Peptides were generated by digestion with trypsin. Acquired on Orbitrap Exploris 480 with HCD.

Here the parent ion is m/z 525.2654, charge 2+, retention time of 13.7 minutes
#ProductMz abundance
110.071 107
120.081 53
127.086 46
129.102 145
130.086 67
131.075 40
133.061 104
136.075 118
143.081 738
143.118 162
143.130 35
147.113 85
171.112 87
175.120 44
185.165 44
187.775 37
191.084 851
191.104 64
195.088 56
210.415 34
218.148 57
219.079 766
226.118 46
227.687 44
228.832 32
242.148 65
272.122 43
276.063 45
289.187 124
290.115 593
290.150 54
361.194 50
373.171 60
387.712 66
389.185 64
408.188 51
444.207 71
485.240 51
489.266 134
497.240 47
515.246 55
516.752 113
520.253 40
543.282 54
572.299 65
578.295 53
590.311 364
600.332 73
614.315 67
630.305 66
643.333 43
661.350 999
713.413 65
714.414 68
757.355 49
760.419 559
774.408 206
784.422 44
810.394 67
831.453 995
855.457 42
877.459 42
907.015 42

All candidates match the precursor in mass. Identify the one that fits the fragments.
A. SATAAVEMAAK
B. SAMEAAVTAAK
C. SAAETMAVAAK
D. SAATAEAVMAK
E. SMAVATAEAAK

Choice E, SMAVATAEAAK.

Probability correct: 99%
Labelled peaks: y_1 = 147.113; y_2 = 218.148; y_3 = 289.187; y_5 = 489.266; y_6 = 590.311; y_7 = 661.350; y_8 = 760.419; y_9 = 831.453; b_2 = 219.079; b_3 = 290.115; b_4 = 389.185; y_1-H2O = 129.102; y_1-NH3 = 130.086; y_6-H2O = 572.299; y_7-H2O = 643.333; a_2 = 191.084; precursor-NH3^2 = 516.752; int AA = 143.081; int AV-CO = 143.118; int AV = 171.112; int AVA = 242.148; int AEA = 272.122; int ATAE = 373.171